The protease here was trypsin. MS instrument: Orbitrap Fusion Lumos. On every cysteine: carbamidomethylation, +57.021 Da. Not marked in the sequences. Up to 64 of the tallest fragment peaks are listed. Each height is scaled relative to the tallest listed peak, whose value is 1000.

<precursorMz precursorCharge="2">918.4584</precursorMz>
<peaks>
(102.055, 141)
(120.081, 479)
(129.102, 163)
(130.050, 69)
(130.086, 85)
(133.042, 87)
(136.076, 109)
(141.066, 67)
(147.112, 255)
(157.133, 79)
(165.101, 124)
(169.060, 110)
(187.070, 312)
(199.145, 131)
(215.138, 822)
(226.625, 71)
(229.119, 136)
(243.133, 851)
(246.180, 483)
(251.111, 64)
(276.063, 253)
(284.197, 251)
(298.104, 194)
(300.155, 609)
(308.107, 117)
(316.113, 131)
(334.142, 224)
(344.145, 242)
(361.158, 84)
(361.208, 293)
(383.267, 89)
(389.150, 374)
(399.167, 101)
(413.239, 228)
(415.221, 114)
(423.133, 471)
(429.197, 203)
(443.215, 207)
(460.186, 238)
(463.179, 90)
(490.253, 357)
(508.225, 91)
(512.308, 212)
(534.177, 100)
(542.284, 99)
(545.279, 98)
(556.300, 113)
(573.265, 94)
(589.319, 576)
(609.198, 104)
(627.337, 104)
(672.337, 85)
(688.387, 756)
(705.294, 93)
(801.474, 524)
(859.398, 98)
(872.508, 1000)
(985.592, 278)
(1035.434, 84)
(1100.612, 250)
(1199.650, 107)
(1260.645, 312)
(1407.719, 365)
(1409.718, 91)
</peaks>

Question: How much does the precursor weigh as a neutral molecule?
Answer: 1834.902 Da, where the mass equals 2 times (m/z − 1.00728).

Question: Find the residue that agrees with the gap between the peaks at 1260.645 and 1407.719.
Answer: The residue matching the gap of 147.074 is phenylalanine (F), residue mass 147.068.

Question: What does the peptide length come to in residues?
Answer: Residue count: 16.

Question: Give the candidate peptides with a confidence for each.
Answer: LEGEFCDIAIVVEDVK (99%)

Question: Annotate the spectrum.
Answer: Imm-E (102.055), Imm-F (120.081), y1-H2O (129.102), y1-NH3 (130.086), Imm-C(cam) (133.042), y1 (147.112), int EG-H2O (169.060), int EG (187.070), int VV (199.145), a2 (215.138), int DI (229.119), b2 (243.133), y2 (246.180), int CD (276.063), int AIV (284.197), int EGE-H2O (298.104), b3 (300.155), int FC (308.107), int EGE (316.113), int GEF (334.142), int VED (344.145), y3 (361.208), int AIVV (383.267), int CDI (389.150), int DIAI (413.239), int FCD (423.133), b4 (429.197), int VVED (443.215), int CDIA (460.186), int EGEF (463.179), y4 (490.253), y5 (589.319), y6 (688.387), y7 (801.474), y8 (872.508), y9 (985.592), y10 (1100.612), y11 (1260.645), y12 (1407.719)

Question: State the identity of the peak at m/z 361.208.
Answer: Ion: y3. m/z: 361.208. Corresponds to the last 3 residues (DVK), charge 1+.

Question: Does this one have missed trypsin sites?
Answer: It has none.

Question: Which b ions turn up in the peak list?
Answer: b2, b3 and b4.

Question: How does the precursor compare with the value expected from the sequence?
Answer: Error 0.0 ppm vs. calculated m/z 918.4584.